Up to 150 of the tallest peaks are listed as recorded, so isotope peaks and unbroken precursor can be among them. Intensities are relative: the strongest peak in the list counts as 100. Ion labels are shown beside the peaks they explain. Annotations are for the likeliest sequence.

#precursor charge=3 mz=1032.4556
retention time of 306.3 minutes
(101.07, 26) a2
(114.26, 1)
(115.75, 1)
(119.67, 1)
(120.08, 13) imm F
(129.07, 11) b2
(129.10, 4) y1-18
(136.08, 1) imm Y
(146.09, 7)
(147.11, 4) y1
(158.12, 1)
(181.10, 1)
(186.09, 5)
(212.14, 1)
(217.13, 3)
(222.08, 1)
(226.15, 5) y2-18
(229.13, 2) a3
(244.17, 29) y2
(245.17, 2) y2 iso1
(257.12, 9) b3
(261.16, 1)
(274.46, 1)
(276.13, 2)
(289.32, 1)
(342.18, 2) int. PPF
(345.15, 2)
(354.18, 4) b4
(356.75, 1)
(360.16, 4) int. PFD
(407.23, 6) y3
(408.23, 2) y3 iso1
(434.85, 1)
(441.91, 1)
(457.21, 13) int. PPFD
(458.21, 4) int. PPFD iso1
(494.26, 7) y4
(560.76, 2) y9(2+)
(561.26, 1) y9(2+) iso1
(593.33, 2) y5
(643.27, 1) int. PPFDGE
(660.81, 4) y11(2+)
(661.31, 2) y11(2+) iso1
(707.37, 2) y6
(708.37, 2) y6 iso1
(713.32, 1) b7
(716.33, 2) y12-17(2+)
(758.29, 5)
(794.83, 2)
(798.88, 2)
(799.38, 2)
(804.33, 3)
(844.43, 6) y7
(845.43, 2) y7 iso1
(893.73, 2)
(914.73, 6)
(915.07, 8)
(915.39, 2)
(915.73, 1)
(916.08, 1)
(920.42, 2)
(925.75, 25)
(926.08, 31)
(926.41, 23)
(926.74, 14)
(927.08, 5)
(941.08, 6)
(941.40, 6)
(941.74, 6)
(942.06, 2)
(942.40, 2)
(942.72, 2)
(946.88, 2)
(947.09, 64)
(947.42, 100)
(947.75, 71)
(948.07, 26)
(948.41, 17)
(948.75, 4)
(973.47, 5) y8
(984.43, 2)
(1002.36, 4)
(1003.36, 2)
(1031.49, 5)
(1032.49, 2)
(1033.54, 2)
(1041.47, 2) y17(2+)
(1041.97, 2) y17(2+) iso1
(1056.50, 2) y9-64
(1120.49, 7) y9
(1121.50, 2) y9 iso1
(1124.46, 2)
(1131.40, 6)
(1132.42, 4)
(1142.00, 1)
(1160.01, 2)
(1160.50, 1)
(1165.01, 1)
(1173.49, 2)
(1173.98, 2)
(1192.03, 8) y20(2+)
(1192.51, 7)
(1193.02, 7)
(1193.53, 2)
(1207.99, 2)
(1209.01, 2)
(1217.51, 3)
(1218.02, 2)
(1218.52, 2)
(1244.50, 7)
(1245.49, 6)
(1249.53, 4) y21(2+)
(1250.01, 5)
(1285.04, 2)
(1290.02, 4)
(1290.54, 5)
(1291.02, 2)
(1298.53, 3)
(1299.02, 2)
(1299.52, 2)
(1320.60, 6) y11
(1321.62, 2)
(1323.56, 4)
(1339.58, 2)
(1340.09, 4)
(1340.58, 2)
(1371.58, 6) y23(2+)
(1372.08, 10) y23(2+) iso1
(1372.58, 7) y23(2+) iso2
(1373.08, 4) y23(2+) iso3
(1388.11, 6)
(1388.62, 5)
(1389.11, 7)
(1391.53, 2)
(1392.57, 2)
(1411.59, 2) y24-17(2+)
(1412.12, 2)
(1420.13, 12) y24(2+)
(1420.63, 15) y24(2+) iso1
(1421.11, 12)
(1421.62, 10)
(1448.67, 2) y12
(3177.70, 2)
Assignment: AGQPPFDGEDEDELFQSIM[Oxidation]EHNVSYPK (confident)
PTMs: oxidation on M19
Chemical formula: C135H195N33O49S
Calculated monoisotopic mass: 3094.3502 Da
Error: -1.7 ppm
Share of listed intensity explained: 30%
Bonds covered: 17 of 26
Protein match: Protein kinase C alpha type (PRKCA, P17252)
Location: 533-559
Neutral mass: 3094.345 Da

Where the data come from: Sample: Homo sapiens. Sample details: extract: multidrug inhibitor bead kinase enrichment; method: 2 m monolithic silica-C18 column, Q Exactive. For these spectra the fragmentation method was HCD.